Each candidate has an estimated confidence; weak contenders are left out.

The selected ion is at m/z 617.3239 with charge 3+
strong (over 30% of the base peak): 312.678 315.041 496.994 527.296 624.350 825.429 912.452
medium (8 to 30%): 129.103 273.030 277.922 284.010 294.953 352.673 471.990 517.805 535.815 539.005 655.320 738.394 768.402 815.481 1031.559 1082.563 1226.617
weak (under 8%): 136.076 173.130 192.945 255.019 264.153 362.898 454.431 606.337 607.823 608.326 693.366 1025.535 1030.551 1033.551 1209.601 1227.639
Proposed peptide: KNSPNNISGISNPPGTPR (90%)
PTMs: none
Formula: C77H128N26O27
Monoisotopic mass: 1848.9442 Da
From protein: Single-stranded DNA-binding protein 3 (SSBP3, Q9BWW4)
Protein positions: 345-362
Taxon: Homo sapiens
Neutral mass: 1848.950 Da
Marked peaks:
ion	m/z
y(5)	527.296
y(5)^2	264.153
y(6)	624.350
y(6)^2	312.678
y(7)	738.394
y(8)	825.429
y(11)	1082.563
b(6)	655.320
b(7)	768.402
b(9)	912.452
b(10)	1025.535
b(12)	1226.617
y(6)-H2O	606.337
b(12)-NH3	1209.601

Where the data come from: This sample is of Homo sapiens origin. The technique used to fragment the peptides was HCD.